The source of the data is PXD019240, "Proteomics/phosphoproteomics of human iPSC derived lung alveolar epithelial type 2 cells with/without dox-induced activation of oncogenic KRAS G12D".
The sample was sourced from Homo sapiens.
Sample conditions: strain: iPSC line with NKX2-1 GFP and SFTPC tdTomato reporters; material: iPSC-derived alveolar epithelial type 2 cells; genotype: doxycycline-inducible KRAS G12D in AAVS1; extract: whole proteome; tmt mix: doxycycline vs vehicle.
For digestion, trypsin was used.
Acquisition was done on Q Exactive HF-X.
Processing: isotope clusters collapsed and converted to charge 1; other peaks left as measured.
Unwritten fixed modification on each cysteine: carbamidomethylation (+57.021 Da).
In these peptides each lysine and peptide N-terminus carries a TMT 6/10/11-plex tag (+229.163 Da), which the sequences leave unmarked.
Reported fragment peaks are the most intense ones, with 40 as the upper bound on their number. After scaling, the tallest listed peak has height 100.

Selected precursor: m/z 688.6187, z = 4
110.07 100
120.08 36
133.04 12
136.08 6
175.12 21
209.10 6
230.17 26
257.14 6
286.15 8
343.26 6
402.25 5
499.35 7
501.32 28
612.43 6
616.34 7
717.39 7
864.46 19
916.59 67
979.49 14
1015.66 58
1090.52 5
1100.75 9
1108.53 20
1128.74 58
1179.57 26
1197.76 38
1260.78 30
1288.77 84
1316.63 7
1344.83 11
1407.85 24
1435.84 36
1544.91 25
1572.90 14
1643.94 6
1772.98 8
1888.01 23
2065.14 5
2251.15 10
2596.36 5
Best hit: ITKDVICFHAEDFTDVVQR [very high, 99%]
Modified residues: only the fixed ones
Molecular formula: C117[13C]8H197N29[15N]2O36S
Monoisotopic mass: 2750.4467 Da
Bond coverage: 15 of 18
Species: Homo sapiens
Precursor neutral mass: 2750.446 Da
Identified fragments: 110.07 (imm(H)), 1288.77 (b7), 916.59 (b4), 1015.66 (b5), 1128.74 (b6), 120.08 (imm(F)), 1435.84 (b8), 1260.78 (a7), 501.32 (y4), 1179.57 (y10), 230.17 (intact tag), 1544.91 (a9), 1407.85 (a8), 1888.01 (b12), 175.12 (y1), 1108.53 (y9), 864.46 (y7), 1572.90 (b9), 979.49 (y8), 133.04 (imm(C(cam))), 2251.15 (b15), 1100.75 (a6), 286.15 (y2-NH3), 1772.98 (b11), 616.34 (y5), 717.39 (y6), 1316.63 (y11), 209.10 (int. HA), 343.26 (b1), 1643.94 (b10), 402.25 (y3), 1090.52 (y9-H2O)